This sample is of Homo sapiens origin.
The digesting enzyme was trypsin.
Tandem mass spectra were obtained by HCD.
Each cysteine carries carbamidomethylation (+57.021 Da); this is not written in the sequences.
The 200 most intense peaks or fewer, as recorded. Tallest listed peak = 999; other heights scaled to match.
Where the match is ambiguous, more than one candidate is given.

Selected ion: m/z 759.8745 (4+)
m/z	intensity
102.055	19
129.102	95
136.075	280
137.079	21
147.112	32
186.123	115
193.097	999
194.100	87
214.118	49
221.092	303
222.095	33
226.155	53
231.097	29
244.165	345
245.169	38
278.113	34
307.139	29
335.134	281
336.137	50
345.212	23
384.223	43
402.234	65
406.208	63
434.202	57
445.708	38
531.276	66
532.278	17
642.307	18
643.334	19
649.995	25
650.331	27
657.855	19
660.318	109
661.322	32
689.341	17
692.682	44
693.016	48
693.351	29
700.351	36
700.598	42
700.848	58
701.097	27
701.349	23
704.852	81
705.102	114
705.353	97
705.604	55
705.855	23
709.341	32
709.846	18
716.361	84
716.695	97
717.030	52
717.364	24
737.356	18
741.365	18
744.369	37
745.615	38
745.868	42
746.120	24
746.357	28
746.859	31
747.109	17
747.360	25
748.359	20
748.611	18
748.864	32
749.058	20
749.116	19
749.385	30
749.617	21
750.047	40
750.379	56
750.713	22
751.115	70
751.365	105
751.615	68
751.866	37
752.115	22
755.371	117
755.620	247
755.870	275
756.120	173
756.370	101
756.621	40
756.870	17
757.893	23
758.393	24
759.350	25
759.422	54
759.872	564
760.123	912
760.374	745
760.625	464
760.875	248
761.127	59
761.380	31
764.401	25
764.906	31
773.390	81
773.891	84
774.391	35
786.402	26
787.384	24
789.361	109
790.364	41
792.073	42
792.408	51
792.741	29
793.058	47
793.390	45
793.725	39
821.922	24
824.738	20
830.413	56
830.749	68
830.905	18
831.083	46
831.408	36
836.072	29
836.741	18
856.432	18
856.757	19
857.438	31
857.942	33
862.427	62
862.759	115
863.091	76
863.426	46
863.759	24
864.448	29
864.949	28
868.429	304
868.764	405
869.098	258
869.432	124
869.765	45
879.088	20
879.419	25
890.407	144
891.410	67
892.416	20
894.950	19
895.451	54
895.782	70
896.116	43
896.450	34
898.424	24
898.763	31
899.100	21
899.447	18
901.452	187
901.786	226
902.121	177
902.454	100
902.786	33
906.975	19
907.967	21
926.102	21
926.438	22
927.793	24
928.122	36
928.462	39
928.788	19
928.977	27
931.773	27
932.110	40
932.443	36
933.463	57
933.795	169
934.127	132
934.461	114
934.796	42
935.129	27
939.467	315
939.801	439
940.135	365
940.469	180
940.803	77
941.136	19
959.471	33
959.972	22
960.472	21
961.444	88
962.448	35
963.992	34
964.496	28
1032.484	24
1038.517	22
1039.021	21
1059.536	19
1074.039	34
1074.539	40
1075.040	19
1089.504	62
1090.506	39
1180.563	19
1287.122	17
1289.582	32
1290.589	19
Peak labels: {"147.112": "y_1", "244.165": "y_2", "345.212": "y_3", "402.234": "y_4", "531.276": "y_5", "660.318": "y_6", "789.361": "y_7", "890.407": "y_8", "445.708": "y_8^2", "961.444": "y_9", "1032.484": "y_10", "1089.504": "y_11", "1289.582": "y_13", "709.341": "y_14^2", "773.390": "y_15^2", "830.905": "y_16^2", "894.950": "y_17^2", "959.471": "y_18^2", "749.058": "y_21^3", "792.073": "y_22^3", "830.413": "y_23^3", "868.429": "y_24^3", "901.452": "y_25^3", "939.467": "y_26^3", "704.852": "y_26^4", "745.615": "y_27^4", "221.092": "b_2", "335.134": "b_3", "434.202": "b_4", "746.357": "b_13^2", "649.995": "b_17^3", "1038.517": "b_19^2", "692.682": "b_19^3", "1074.039": "b_20^2", "716.361": "b_20^3", "750.047": "b_21^3", "793.058": "b_22^3", "836.072": "b_23^3", "879.088": "b_24^3", "931.773": "b_26^3", "129.102": "y_1-18", "226.155": "y_2-18", "384.223": "y_4-18", "642.307": "y_6-18", "737.356": "b_13-18^2", "1180.563": "b_22-17^2", "193.097": "a_2", "307.139": "a_3", "406.208": "a_4", "755.371": "parent-18^4", "755.620": "parent-17^4", "759.872": "parent^4", "186.123": "NV-28 internal", "214.118": "NV internal", "231.097": "TE internal", "278.113": "YN internal", "102.055": "imm(E)", "136.075": "imm(Y)", "137.079": "imm(Y) isotope", "194.100": "a_2 isotope", "222.095": "b_2 isotope", "245.169": "y_2 isotope", "336.137": "b_3 isotope", "532.278": "y_5 isotope", "650.331": "b_17^3 isotope", "661.322": "y_6 isotope", "693.016": "b_19^3 isotope", "693.351": "b_19^3 2nd isotope", "705.102": "y_26^4 isotope", "705.353": "y_26^4 2nd isotope", "705.604": "y_26^4 3rd isotope", "709.846": "y_14^2 isotope", "716.695": "b_20^3 isotope", "717.030": "b_20^3 2nd isotope", "717.364": "b_20^3 3rd isotope", "745.868": "y_27^4 isotope", "746.120": "y_27^4 2nd isotope", "746.859": "b_13^2 isotope", "747.360": "b_13^2 2nd isotope", "749.385": "y_21^3 isotope", "750.379": "b_21^3 isotope", "750.713": "b_21^3 2nd isotope", "755.870": "parent-17^4 isotope", "756.120": "parent-17^4 2nd isotope", "756.370": "parent-17^4 3rd isotope", "760.123": "parent^4 isotope", "760.374": "parent^4 2nd isotope", "760.625": "parent^4 3rd isotope", "773.891": "y_15^2 isotope", "774.391": "y_15^2 2nd isotope", "790.364": "y_7 isotope", "792.408": "y_22^3 isotope", "792.741": "y_22^3 2nd isotope", "793.390": "b_22^3 isotope", "793.725": "b_22^3 2nd isotope", "830.749": "y_23^3 isotope", "831.083": "y_23^3 2nd isotope", "831.408": "y_16^2 isotope", "868.764": "y_24^3 isotope", "869.098": "y_24^3 2nd isotope", "869.432": "y_24^3 3rd isotope", "879.419": "b_24^3 isotope", "891.410": "y_8 isotope", "892.416": "y_8 2nd isotope", "901.786": "y_25^3 isotope", "902.121": "y_25^3 2nd isotope", "902.454": "y_25^3 3rd isotope", "932.110": "b_26^3 isotope", "932.443": "b_26^3 2nd isotope", "939.801": "y_26^3 isotope", "940.135": "y_26^3 2nd isotope", "940.469": "y_26^3 3rd isotope", "959.972": "y_18^2 isotope", "960.472": "y_18^2 2nd isotope", "962.448": "y_9 isotope", "1039.021": "b_19^2 isotope", "1074.539": "b_20^2 isotope", "1075.040": "b_20^2 2nd isotope", "1090.506": "y_11 isotope", "1290.589": "y_13 isotope"}
Assignment: GYNVNDEKAKEKDKKAEGAATEEEGTPK (99%)
PTMs: none
Molecular formula: C127H206N36O50
Theoretical neutral mass: 3035.4684 Da
Explained intensity: 80%
Bond coverage: 24 of 27
From protein: Brain acid soluble protein 1 (BASP1, P80723)
Position in protein: 11-38
Neutral mass: 3035.469 Da
Order not fixed by the main ion series: K8-K10, A16-E17